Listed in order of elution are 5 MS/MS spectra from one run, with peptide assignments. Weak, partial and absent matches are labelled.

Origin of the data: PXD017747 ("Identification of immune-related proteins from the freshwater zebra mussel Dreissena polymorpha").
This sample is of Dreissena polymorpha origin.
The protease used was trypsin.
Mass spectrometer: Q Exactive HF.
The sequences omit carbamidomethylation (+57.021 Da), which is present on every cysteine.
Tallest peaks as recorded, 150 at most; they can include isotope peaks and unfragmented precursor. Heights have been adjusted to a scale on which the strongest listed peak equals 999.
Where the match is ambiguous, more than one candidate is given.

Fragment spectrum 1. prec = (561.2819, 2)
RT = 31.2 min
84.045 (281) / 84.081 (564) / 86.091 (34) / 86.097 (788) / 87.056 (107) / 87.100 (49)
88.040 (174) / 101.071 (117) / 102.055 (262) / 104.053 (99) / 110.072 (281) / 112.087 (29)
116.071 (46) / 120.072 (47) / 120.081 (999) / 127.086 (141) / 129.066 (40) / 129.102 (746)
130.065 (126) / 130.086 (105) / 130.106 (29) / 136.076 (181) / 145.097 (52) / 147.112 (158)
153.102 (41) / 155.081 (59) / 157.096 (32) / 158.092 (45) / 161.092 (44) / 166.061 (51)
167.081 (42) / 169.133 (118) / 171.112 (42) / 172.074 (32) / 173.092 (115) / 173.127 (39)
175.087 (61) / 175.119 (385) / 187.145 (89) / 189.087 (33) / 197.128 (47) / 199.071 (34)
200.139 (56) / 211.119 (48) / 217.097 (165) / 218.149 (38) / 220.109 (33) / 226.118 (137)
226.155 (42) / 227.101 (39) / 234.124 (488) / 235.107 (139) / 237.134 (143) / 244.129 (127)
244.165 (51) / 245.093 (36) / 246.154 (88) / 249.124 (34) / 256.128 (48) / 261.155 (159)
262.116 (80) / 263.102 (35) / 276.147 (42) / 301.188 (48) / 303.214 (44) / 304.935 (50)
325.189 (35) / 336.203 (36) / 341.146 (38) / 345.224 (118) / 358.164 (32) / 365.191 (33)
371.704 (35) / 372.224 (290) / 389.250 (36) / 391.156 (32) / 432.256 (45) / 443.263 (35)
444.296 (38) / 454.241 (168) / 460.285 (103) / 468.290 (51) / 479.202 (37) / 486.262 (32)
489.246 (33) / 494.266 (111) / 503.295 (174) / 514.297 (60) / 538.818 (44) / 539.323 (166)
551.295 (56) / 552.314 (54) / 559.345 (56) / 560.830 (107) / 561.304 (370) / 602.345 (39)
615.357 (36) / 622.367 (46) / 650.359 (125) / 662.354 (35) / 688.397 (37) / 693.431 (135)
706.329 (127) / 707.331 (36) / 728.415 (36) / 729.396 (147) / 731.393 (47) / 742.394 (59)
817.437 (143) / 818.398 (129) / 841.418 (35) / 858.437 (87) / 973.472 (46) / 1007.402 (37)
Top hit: [Carbamyl]-NFEEVAKNK (prob. 70%)
Peak identities: 84.05 [imm(E-H2O)] | 84.08 [imm(K-NH3)] | 87.06 [imm(N)] | 102.06 [imm(E)] | 120.08 [imm(F)] | 129.10 [y1-H2O] | 130.09 [y1-NH3] | 130.11 [y1-H2O+i] | 147.11 [y1] | 244.13 [y2-NH3] | 261.16 [y2] | 372.22 [y3-NH3] | 389.25 [y3] | 443.26 [y4-NH3] | 460.29 [y4] | 688.40 [y6] | 817.44 [y7]

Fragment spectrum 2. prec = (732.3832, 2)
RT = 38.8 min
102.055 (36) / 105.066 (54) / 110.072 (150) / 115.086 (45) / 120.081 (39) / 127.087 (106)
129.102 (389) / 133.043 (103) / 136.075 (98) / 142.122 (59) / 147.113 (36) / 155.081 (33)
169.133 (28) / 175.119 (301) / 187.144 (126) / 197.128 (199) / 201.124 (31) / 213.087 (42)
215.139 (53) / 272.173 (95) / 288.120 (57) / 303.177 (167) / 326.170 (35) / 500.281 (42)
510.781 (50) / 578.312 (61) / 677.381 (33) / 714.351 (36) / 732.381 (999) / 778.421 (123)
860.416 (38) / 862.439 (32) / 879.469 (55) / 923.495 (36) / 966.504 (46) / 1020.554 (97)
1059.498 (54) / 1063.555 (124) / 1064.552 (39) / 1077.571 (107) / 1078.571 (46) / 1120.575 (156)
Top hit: LTEGPSTTVK[Carbamyl]MTR (prob. 90%)
Precursor error: +4.7 ppm
Backbone bonds with an ion: 9 of 12
Peak identities: 102.06 [imm(E)] | 175.12 [y1] | 187.14 [a2] | 197.13 [b2-H2O] | 215.14 [b2] | 288.12 [internal TEG] | 326.17 [b3-H2O] | 578.31 [y4] | 677.38 [y5] | 732.38 [p²⁺] | 778.42 [y6] | 862.44 [y7-NH3] | 879.47 [y7] | 966.50 [y8] | 1063.56 [y9] | 1064.55 [y9+i] | 1120.58 [y10]

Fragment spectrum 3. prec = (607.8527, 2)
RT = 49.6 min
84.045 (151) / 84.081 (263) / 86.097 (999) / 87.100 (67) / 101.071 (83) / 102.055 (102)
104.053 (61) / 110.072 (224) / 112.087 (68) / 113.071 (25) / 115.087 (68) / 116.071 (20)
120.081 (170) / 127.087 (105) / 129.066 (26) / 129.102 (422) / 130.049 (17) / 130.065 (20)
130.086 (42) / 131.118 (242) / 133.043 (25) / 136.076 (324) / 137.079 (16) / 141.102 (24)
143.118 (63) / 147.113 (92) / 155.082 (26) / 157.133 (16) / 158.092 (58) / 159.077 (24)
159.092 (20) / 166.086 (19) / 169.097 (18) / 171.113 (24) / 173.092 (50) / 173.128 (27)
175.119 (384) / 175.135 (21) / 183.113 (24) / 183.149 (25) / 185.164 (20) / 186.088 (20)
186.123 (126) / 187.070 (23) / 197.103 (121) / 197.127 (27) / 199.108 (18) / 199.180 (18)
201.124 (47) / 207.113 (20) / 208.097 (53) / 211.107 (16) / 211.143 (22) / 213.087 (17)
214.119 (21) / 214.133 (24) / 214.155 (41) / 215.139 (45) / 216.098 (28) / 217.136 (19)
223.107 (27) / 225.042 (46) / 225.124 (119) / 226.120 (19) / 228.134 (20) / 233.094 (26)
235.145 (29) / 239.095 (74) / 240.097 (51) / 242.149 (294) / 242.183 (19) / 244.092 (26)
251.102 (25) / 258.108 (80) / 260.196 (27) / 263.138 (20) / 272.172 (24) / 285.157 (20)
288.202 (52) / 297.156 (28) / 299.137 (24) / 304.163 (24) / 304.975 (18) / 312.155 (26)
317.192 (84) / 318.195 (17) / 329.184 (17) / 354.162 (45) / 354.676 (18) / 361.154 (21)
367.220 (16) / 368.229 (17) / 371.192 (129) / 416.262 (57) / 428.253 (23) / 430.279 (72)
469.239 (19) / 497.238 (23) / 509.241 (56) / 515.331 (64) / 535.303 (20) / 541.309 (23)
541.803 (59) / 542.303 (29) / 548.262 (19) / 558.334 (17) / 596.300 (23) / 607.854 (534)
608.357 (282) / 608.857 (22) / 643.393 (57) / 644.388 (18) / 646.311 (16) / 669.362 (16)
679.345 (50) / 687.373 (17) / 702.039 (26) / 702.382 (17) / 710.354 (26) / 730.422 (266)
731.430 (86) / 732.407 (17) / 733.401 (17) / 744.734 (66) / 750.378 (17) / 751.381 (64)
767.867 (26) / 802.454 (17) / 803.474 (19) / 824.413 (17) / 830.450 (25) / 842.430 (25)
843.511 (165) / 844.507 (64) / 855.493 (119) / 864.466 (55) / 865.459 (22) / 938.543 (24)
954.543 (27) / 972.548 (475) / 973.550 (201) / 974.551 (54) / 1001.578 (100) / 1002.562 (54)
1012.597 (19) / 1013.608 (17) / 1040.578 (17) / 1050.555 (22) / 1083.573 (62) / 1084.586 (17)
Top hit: LQELSQVQLR at M+1 (prob. 99%)
Backbone bonds with an ion: 8 of 9
Peak identities: 84.05 [imm(E-H2O)] | 86.10 [imm(L/I)] | 87.10 [imm(L/I)+i] | 101.07 [imm(Q)] | 102.06 [imm(E)] | 112.09 [imm(R-NH3)] | 158.09 [y1-NH3] | 173.13 [internal LS-CO] | 175.12 [y1] | 183.11 [internal LS-H2O] | 201.12 [internal LS] | 214.16 [a2] | 216.10 [internal SQ] | 225.12 [b2-NH3] | 228.13 [internal QV] | 240.10 [internal QE-H2O] | 242.15 [b2] | 258.11 [internal QE] | 288.20 [y2] | 329.18 [internal LSQ] | 354.16 [b3-NH3] | 371.19 [b3] | 416.26 [y3] | 428.25 [internal LSQV] | 515.33 [y4] | 541.80 [y9-H2O²⁺] | 542.30 [y9-H2O²⁺+i] | 643.39 [y5] | 730.42 [y6] | 731.43 [y6+i] | 843.51 [y7] | 844.51 [y7+i] | 954.54 [y8-H2O] | 972.55 [y8] | 973.55 [y8+i] | 974.55 [y8+2i] | 1083.57 [y9-NH3]

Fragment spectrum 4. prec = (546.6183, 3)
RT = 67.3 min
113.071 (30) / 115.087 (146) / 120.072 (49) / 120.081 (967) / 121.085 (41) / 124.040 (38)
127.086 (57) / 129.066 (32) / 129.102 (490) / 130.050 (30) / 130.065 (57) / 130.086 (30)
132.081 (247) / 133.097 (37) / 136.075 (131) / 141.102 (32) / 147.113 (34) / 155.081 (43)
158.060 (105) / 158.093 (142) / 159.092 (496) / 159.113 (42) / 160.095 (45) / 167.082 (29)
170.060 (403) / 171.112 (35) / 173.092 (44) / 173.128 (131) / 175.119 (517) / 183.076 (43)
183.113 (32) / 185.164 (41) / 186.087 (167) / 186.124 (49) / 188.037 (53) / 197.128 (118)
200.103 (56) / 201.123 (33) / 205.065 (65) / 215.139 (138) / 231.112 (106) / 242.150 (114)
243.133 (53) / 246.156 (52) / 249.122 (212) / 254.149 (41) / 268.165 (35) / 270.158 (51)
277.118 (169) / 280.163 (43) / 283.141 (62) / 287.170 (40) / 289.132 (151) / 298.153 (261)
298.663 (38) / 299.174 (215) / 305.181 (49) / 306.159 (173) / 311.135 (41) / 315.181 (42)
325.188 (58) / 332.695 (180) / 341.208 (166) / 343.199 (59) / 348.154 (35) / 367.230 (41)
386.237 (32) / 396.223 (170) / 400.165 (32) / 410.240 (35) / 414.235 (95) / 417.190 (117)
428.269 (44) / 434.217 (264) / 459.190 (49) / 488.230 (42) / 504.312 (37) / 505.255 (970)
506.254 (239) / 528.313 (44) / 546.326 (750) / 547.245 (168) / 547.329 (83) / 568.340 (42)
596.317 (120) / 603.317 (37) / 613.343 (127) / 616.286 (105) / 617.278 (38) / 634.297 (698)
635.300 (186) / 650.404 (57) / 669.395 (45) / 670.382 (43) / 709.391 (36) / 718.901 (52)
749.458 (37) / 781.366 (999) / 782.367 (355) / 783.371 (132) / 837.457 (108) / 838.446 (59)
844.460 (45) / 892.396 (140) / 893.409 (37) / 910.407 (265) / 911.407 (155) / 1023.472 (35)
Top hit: WKIGQLEFEAQMR at M+2 (prob. 99%)
Backbone bonds with an ion: 10 of 12
Peak identities: 120.08 [imm(F)] | 121.09 [imm(F)+i] | 158.09 [b2²⁺] | 159.09 [imm(W)] | 160.10 [imm(W)+i] | 171.11 [internal IG] | 175.12 [y1] | 186.09 [internal GQ] | 200.10 [internal AQ] | 215.14 [internal LE-CO] | 242.15 [internal QL] | 243.13 [internal LE] | 249.12 [internal EF-CO] | 277.12 [internal EF] | 289.13 [y2-NH3] | 298.15 [b2-NH3] | 298.66 [b5-NH3²⁺] | 299.17 [internal IGQ] | 306.16 [y2] | 315.18 [b2] | 348.15 [internal FEA] | 417.19 [y3-NH3] | 428.27 [b3] | 434.22 [y3] | 488.23 [y4-NH3] | 505.26 [y4] | 506.25 [y4+i] | 596.32 [b5-NH3] | 613.34 [b5] | 616.29 [y5-H2O] | 634.30 [y5] | 635.30 [y5+i] | 781.37 [y6] | 782.37 [y6+i] | 783.37 [y6+2i] | 837.46 [b7-H2O] | 838.45 [b7-NH3] | 892.40 [y7-H2O] | 910.41 [y7] | 911.41 [y7+i]

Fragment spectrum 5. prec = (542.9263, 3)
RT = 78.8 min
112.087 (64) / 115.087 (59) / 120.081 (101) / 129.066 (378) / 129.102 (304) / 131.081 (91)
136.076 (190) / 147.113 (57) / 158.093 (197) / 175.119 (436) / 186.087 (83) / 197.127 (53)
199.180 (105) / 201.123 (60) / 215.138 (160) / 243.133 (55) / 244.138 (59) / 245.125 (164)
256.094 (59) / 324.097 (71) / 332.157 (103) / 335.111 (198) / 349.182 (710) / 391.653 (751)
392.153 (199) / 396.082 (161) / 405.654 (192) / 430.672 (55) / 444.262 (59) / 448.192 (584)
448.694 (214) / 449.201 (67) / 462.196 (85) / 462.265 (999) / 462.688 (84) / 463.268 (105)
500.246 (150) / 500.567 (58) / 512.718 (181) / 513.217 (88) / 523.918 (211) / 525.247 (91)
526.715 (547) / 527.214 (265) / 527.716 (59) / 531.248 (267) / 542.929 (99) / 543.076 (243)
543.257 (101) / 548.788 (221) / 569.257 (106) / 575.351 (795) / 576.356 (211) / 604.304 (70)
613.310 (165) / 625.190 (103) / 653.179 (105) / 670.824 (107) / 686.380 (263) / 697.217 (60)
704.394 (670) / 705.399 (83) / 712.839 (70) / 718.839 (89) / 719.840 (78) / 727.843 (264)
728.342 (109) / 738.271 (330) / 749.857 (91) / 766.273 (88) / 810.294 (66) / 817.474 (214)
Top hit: GAGTDEGALIEILSSR with a calcium ion in place of two protons (+37.947 Da); the site is not settled (prob. 90%)
Peak identities: 112.09 [imm(R-NH3)] | 129.07 [b2] | 158.09 [a3] | 175.12 [y1] | 186.09 [b3] | 201.12 [internal LS] | 215.14 [internal IE-CO] | 243.13 [internal IE] | 244.14 [y2-H2O] | 245.13 [y2-NH3] | 332.16 [y3-NH3] | 349.18 [y3] | 444.26 [y4-H2O] | 462.27 [y4] | 463.27 [y4+i] | 523.92 [y15³⁺] | 542.93 [p³⁺] | 575.35 [y5] | 576.36 [y5+i] | 604.30 [y11-H2O²⁺] | 613.31 [y11²⁺] | 670.82 [y12²⁺] | 686.38 [y6-H2O] | 697.22 [b8] | 704.39 [y6] | 705.40 [y6+i] | 712.84 [y13-NH3²⁺] | 749.86 [y14²⁺] | 810.29 [b9] | 817.47 [y7]